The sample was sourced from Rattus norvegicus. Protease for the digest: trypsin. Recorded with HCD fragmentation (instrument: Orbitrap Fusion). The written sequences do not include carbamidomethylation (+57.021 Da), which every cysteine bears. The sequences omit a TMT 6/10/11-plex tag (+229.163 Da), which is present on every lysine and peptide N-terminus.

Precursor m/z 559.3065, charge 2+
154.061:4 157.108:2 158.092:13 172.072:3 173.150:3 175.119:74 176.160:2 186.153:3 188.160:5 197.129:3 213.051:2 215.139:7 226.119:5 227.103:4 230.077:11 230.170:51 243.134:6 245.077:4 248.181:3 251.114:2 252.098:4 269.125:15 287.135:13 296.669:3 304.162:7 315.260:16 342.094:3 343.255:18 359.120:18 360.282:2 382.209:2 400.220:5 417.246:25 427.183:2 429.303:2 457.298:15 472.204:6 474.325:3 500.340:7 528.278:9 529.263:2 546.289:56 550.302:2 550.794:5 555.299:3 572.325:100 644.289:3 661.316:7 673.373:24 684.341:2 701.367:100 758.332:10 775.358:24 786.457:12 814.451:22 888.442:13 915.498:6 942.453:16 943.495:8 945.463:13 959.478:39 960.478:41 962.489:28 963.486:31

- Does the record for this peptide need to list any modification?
  No, nothing to report.

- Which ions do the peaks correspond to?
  [(701.367, "b4"), (572.325, "b3"), (175.119, "y1"), (546.289, "y4"), (230.170, "cleaved tag"), (417.246, "y3"), (775.358, "y6"), (673.373, "a4"), (814.451, "b5"), (359.120, "int NDE"), (343.255, "b1"), (315.260, "a1"), (457.298, "b2"), (158.092, "y1-17"), (287.135, "y2-17"), (786.457, "a5"), (230.077, "int ND"), (758.332, "y6-17"), (528.278, "y4-18"), (943.495, "b6"), (304.162, "y2"), (661.316, "y5"), (215.139, "int EI-28"), (472.204, "int NDEI"), (915.498, "a6"), (243.134, "int EI"), (400.220, "y3-17"), (550.794, "precursor-17(2+)"), (245.077, "int DE"), (644.289, "y5-17"), (555.299, "b3-17"), (550.302, "precursor-18(2+)"), (684.341, "b4-17"), (157.108, "y1-18"), (429.303, "a2"), (529.263, "y4-17")]

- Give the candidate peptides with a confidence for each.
  INDEIER 0.99

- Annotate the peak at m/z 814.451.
  The peak at m/z 814.451 is assigned to b5, which represents the first 5 residues (INDEI), charge 1+.

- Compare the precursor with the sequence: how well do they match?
  Since the calculated m/z is 559.3062, the error works out to +0.6 ppm.